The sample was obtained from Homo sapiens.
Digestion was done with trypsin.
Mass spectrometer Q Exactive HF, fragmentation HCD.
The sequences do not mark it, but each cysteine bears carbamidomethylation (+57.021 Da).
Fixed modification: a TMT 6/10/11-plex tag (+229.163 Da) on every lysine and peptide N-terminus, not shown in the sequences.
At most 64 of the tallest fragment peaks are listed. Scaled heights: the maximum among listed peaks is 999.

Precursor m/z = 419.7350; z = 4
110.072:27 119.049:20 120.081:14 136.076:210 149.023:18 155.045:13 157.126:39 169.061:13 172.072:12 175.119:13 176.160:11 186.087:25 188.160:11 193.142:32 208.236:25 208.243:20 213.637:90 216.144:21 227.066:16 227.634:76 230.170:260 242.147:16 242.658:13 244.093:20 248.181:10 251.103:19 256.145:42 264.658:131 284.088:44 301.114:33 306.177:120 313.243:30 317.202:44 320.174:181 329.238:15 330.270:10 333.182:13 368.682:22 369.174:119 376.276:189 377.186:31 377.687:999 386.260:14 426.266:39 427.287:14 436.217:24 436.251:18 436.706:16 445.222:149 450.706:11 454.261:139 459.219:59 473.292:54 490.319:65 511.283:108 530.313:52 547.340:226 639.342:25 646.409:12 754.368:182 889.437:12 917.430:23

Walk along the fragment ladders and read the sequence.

With m/z 419.7350 and charge 4+, the precursor has a neutral mass of 1674.911 Da.

y series | from C-terminus | start H2O + H+ (19.018):
y1 376.276: +357.258 = K(+229.16)
y2 490.319: +114.043 = N
y3 547.340: +57.021 = G
y4 646.409: +99.069 = V
Last y ion to MH+: 1029.51 = an unresolved gap

The b ladder begins at 1.007 (a proton) and is read from the N-terminus:
b1 317.202: +316.195 = S with the terminal +229.16
b2 454.261: +137.059 = H
b3 511.283: +57.022 = G
b4 639.342: +128.059 = Q
b5 754.368: +115.026 = D
b6 917.430: +163.062 = Y

Joining the ladders at b 917.430 and y 646.409: 113.09 = L/I

Peptide match SHGQDYLVGNK; calc. mass 1674.910 Da. These steps cannot tell L from I.

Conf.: firm, 99%
Fragment annotation: 377.687 = b(5)++, 230.170 = tag ion, 547.340 = y(3), 136.076 = Y immonium, 376.276 = y(1), 754.368 = b(5), 320.174 = b(4)++, 454.261 = b(2), 369.174 = b(5)-NH3++, 511.283 = b(3), 227.634 = b(2)++, 490.319 = y(2), 459.219 = b(6)++, 473.292 = y(2)-NH3, 530.313 = y(3)-NH3, 317.202 = b(1), 256.145 = b(3)++, 426.266 = a(2), 301.114 = internal GQD, 110.072 = H immonium, 639.342 = b(4), 186.087 = internal GQ, 917.430 = b(6), 368.682 = b(5)-H2O++, 244.093 = internal QD, 436.251 = b(2)-H2O, 889.437 = a(6), 172.072 = internal GN, 646.409 = y(4), 450.706 = b(6)-NH3++